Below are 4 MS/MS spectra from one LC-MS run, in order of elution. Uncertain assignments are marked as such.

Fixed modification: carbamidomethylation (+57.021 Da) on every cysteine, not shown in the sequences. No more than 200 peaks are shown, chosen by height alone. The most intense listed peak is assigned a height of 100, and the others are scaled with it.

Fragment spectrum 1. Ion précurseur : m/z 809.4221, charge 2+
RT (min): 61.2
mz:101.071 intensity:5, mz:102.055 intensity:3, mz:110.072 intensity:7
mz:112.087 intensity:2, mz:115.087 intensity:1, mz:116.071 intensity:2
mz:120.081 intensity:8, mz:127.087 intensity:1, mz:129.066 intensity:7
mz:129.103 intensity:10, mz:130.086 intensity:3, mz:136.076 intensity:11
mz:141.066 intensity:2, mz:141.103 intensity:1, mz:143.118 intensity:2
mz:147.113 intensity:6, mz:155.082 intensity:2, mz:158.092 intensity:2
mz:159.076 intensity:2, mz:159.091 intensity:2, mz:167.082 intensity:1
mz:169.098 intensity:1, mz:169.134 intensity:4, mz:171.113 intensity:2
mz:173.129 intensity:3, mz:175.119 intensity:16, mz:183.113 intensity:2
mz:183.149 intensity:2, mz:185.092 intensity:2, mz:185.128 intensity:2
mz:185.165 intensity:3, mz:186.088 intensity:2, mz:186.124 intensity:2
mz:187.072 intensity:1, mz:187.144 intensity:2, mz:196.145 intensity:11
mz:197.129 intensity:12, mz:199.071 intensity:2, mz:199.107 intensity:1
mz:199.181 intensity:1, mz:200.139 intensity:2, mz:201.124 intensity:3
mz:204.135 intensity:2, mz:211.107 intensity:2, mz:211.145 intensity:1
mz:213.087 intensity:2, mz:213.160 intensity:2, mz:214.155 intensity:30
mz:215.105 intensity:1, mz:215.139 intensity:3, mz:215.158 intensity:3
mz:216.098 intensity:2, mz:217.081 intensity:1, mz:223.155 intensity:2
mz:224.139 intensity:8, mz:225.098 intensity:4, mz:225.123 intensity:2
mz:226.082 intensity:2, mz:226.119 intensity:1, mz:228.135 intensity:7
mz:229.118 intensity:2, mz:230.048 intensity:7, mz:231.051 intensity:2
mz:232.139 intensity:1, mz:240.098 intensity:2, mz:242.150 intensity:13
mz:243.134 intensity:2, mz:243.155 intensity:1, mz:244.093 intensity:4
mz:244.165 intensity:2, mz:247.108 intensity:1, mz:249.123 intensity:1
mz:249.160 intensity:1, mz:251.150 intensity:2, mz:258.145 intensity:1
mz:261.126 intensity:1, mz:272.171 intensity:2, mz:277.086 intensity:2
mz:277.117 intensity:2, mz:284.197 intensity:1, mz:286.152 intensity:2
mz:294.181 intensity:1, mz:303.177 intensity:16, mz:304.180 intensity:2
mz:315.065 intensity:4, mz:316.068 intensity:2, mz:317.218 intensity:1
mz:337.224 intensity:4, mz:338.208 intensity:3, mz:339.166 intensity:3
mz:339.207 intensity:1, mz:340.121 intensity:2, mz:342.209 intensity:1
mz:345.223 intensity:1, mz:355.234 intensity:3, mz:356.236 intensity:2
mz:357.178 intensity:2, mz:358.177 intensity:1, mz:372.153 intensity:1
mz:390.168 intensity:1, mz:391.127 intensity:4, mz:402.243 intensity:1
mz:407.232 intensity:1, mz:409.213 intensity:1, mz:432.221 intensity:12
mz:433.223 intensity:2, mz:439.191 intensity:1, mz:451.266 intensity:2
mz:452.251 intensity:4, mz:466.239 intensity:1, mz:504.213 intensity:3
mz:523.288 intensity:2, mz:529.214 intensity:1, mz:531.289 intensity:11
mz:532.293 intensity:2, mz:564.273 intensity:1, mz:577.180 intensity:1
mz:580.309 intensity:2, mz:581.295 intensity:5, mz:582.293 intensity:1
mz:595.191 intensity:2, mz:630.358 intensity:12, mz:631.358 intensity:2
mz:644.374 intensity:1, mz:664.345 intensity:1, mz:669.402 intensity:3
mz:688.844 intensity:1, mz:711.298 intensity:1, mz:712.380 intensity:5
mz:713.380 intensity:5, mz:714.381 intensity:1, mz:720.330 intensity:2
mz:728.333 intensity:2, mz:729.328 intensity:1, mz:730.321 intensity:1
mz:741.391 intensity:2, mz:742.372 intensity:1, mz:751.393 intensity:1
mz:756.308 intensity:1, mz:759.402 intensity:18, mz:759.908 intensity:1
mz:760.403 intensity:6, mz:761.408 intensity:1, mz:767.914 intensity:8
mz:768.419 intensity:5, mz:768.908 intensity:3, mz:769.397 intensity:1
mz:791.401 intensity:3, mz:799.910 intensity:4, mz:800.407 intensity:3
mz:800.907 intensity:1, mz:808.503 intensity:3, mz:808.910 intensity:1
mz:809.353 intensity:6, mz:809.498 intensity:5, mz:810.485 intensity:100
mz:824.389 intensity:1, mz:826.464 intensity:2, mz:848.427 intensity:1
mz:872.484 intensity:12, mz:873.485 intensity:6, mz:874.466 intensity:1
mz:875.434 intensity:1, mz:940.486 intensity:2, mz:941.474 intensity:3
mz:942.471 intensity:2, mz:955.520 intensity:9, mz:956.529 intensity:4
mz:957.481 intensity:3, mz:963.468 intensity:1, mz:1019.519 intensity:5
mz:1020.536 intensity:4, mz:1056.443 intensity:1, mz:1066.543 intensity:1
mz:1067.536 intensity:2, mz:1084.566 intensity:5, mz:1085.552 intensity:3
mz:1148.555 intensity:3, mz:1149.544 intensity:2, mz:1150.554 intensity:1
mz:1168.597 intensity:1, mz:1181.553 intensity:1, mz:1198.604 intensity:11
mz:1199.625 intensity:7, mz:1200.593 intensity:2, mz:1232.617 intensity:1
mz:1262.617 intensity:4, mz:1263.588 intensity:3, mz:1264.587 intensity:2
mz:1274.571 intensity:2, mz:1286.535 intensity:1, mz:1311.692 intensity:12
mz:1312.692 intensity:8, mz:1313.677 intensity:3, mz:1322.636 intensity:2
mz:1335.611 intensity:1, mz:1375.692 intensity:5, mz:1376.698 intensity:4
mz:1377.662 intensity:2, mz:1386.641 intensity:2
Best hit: QILNEM(ox)LEVVEQR as its M+1 isotope
Reliability: 0.99
Theoretical neutral mass: 1615.8240 Da
Matched intensity: 45%
Backbone bonds with an ion: 11 of 12
Species: Homo sapiens
Peak identities:
101.071 → a1
102.055 → imm(E)
112.087 → imm(R-NH3)
158.092 → y1-NH3
175.119 → y1
200.139 → int LN-CO
201.124 → int EV-CO
211.107 → int EV-H2O
214.155 → a2
215.139 → int LE-CO
215.158 → a2 isotope
216.098 → int NE-CO
224.139 → b2-H2O
225.123 → b2-NH3
226.082 → int NE-H2O
228.135 → int LN
229.118 → int EV
242.150 → b2
243.134 → int LE
243.155 → b2 isotope
244.093 → int NE
261.126 → int M(ox)L
277.086 → int EM(ox)
286.152 → y2-NH3
303.177 → y2
304.180 → y2 isotope
337.224 → b3-H2O
338.208 → b3-NH3
339.166 → int LNE-H2O
355.234 → b3
356.236 → b3 isotope
357.178 → int LNE
390.168 → int EM(ox)L
391.127 → int NEM(ox)
432.221 → y3
433.223 → y3 isotope
451.266 → b4-H2O
452.251 → b4-NH3
504.213 → int LNEM(ox)
531.289 → y4
532.293 → y4 isotope
580.309 → b5-H2O
581.295 → b5-NH3
582.293 → b5-NH3 isotope
630.358 → y5
631.358 → y5 isotope
728.333 → b6-NH3
741.391 → y6-H2O
742.372 → y6-NH3
759.402 → y6
760.403 → y6 isotope
761.408 → y6 2nd isotope
799.910 → prec-H2O^2+
800.407 → prec-H2O^2+ isotope
800.907 → prec-H2O^2+ 2nd isotope
872.484 → y7
873.485 → y7 isotope
955.520 → y8-CH4SO
956.529 → y8-CH4SO isotope
1019.519 → y8
1084.566 → y9-CH4SO
1148.555 → y9
1168.597 → b10-NH3
1198.604 → y10-CH4SO
1262.617 → y10
1311.692 → y11-CH4SO
1312.692 → y11-CH4SO isotope
1375.692 → y11
1376.698 → y11 isotope

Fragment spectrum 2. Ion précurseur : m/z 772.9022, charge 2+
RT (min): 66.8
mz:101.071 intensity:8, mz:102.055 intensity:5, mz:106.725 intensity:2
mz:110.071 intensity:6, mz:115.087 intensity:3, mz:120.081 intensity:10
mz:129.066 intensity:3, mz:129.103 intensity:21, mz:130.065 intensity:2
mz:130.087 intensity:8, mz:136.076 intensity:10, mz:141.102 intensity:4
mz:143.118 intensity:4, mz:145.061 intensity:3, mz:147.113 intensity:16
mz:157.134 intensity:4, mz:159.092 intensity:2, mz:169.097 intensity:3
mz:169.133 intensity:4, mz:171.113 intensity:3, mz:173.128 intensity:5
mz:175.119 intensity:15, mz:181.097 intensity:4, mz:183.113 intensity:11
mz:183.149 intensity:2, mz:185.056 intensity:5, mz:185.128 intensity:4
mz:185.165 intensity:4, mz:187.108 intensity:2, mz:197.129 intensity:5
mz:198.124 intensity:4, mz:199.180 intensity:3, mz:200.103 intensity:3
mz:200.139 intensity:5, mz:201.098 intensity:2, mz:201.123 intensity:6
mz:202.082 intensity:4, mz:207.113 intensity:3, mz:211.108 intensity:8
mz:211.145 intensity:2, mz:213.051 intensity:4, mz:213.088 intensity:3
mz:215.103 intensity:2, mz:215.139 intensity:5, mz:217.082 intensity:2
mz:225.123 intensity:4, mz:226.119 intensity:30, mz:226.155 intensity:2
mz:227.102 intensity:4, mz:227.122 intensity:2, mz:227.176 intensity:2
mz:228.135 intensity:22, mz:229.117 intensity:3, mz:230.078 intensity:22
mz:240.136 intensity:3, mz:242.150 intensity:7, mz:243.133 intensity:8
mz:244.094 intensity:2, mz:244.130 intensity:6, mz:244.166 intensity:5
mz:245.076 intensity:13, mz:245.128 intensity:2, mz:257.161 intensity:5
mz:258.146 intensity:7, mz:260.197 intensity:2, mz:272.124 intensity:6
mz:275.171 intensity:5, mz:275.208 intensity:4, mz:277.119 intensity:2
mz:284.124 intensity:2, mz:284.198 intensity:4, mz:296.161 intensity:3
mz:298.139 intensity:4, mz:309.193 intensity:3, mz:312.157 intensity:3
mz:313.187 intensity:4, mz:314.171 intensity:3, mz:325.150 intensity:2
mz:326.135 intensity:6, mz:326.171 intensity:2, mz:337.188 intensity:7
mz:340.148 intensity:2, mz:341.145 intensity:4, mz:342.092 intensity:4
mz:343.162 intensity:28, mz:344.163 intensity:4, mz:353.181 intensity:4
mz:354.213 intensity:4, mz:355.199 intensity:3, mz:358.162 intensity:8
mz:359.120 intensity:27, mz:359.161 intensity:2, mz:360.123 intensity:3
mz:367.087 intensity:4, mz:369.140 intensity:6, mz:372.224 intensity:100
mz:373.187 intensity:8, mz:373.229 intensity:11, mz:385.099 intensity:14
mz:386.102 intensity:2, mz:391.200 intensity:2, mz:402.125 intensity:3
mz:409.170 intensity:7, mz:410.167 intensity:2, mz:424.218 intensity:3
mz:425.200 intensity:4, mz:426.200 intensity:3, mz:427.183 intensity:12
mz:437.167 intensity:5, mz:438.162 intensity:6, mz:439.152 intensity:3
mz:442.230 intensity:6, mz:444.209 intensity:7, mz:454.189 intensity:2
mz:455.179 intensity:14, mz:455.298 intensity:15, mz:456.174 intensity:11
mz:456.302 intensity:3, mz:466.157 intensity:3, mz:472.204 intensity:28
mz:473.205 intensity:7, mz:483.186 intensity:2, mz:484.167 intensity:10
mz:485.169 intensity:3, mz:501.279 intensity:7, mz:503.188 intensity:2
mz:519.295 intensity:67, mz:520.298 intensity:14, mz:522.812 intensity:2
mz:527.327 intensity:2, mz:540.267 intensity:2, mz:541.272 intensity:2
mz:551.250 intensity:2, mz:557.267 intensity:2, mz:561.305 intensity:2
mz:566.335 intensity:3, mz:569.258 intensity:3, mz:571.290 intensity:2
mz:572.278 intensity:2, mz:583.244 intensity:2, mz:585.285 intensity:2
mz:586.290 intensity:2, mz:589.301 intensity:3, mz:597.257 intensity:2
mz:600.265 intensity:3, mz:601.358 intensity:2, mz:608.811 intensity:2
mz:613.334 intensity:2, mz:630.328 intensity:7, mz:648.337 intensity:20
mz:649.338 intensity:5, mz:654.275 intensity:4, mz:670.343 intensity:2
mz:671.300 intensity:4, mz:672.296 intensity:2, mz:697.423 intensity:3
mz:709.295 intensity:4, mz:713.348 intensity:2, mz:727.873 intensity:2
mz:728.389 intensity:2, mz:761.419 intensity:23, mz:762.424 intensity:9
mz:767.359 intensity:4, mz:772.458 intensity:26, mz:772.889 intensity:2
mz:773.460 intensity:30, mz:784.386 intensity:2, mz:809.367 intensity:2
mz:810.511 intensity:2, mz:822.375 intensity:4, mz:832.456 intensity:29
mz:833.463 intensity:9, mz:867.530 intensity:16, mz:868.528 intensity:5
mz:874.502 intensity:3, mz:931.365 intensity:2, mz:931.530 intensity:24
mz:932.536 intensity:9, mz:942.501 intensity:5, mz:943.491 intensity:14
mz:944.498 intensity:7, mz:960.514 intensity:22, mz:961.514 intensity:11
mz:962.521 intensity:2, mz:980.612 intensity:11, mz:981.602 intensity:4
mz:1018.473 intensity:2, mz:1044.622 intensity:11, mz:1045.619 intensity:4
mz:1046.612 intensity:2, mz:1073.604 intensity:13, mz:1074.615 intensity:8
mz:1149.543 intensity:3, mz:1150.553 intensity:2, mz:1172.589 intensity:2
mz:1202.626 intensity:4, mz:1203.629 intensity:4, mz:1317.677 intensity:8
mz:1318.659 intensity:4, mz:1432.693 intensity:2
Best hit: DNN(deam)GVIGLLEPM(ox)KK
Reliability: 0.95
Theoretical neutral mass: 1543.7916 Da
Matched intensity: 29%
Backbone bonds with an ion: 10 of 13
Species: Homo sapiens
Peak identities:
102.055 → imm(E)
129.103 → y1-H2O
130.087 → y1-NH3
147.113 → y1
202.082 → a2
213.051 → b2-NH3
230.078 → b2
272.124 → int N(deam)GV
275.208 → y2
284.198 → int IGL
385.099 → b4-NH3
386.102 → b4-NH3 isotope
402.125 → b4
455.298 → y4-CH4SO
456.302 → y4-CH4SO isotope
483.186 → b5-H2O
484.167 → b5-NH3
485.169 → b5-NH3 isotope
519.295 → y4
520.298 → y4 isotope
522.812 → y9^2+
597.257 → b6-NH3
630.328 → y5-H2O
648.337 → y5
649.338 → y5 isotope
654.275 → b7-NH3
671.300 → b7
697.423 → y6-CH4SO
761.419 → y6
762.424 → y6 isotope
767.359 → b8-NH3
784.386 → b8
810.511 → y7-CH4SO
867.530 → y8-CH4SO
868.528 → y8-CH4SO isotope
874.502 → y7
931.530 → y8
932.536 → y8 isotope
980.612 → y9-CH4SO
1044.622 → y9
1045.619 → y9 isotope

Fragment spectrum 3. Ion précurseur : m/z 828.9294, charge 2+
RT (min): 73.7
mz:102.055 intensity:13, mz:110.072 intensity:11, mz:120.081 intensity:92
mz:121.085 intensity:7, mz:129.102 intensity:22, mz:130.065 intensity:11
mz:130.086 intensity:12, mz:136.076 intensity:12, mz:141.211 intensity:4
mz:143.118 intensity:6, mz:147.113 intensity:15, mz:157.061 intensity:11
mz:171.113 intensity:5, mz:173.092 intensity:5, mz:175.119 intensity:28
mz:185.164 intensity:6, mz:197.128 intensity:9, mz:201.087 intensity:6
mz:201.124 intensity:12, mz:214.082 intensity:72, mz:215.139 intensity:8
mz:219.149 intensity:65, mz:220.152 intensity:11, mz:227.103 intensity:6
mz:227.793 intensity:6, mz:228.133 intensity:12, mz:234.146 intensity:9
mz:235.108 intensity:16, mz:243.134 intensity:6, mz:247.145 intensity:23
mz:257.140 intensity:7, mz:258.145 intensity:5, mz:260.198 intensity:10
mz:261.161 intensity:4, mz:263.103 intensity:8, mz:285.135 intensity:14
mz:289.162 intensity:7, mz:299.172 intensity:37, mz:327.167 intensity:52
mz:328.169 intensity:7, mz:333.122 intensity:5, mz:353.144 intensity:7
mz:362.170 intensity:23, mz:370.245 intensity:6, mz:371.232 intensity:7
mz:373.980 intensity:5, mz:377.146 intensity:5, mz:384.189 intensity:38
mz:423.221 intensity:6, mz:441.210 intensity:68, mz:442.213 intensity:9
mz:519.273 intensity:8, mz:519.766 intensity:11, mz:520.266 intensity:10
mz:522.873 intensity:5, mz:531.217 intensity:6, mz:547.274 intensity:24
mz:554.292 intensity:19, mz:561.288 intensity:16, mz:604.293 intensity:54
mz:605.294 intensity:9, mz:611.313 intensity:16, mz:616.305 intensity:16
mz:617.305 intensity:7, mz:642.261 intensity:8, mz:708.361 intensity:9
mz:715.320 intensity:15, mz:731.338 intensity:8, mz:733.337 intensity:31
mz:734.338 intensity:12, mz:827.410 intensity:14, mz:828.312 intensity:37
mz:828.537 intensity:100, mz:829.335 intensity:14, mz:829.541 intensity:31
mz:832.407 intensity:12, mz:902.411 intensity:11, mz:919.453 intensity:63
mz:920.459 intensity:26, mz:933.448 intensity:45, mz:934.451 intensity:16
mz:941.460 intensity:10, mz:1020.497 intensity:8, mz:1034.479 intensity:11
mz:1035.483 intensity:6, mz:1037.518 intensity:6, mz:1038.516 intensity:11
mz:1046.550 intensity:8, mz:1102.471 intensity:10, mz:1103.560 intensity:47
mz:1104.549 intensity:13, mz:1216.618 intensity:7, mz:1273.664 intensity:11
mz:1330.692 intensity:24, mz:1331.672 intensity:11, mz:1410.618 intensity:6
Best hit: (fo)-GAGIGGLGITVEGPSESK
Reliability: 0.90
Theoretical neutral mass: 1655.8366 Da
Matched intensity: 45%
Backbone bonds with an ion: 14 of 17
Species: Homo sapiens
Peak identities:
102.055 → imm(E)
129.102 → y1-H2O
130.086 → y1-NH3
143.118 → int GI-CO
147.113 → y1
157.061 → b2
171.113 → int GI
197.128 → int IT-H2O
201.124 → int TV
214.082 → b3
215.139 → int IT
228.133 → int GIG
234.146 → y2
299.172 → a4
327.167 → b4
328.169 → b4 isotope
371.232 → int GITV
384.189 → b5
441.210 → b6
442.213 → b6 isotope
547.274 → y5
554.292 → b7
604.293 → y6
605.294 → y6 isotope
611.313 → b8
715.320 → y7-H2O
733.337 → y7
734.338 → y7 isotope
832.407 → y8
933.448 → y9
934.451 → y9 isotope
1046.550 → y10
1103.560 → y11
1273.664 → y13
1330.692 → y14

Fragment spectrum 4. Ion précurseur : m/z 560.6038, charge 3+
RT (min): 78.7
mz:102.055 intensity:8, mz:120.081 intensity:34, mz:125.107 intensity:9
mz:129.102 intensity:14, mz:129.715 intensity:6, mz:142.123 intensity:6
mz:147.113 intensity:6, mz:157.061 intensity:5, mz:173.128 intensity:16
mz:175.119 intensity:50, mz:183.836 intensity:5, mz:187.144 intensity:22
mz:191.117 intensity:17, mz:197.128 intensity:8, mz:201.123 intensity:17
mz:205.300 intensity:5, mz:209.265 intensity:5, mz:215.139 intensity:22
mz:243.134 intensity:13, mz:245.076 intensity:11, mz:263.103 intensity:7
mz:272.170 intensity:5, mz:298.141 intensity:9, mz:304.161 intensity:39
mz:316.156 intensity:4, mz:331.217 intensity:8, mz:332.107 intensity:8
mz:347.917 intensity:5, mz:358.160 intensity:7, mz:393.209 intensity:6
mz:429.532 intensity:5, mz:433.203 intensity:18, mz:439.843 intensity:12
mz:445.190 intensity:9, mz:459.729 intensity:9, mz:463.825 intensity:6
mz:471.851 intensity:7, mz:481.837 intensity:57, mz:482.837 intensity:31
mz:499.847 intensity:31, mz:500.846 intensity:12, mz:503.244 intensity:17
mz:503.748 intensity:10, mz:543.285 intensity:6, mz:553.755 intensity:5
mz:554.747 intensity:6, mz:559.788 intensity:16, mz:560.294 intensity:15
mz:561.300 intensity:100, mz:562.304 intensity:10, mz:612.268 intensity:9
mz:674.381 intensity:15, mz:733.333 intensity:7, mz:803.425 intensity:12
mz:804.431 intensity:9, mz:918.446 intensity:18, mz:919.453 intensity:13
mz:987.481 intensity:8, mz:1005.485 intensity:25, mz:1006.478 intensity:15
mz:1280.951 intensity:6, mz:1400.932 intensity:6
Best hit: TILGNAHD(-h2o)NSEELER
Reliability: 0.35
Peak identities:
102.055 → imm(E)
175.119 → y1
187.144 → a2
197.128 → b2-H2O
215.139 → b2
304.161 → y2
459.729 → b9^2+
503.244 → b10^2+
503.748 → b10^2+ isotope
733.333 → y13^2+
918.446 → b9
919.453 → b9 isotope
987.481 → b10-H2O
1005.485 → b10

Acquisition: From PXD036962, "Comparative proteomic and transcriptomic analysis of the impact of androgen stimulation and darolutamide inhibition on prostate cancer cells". The analysed material came from Homo sapiens. Sample details: strain: VCaP; material: prostate cancer cell line. The digesting enzyme was trypsin. The instrument in this experiment was Q Exactive Plus; ions were fragmented by HCD.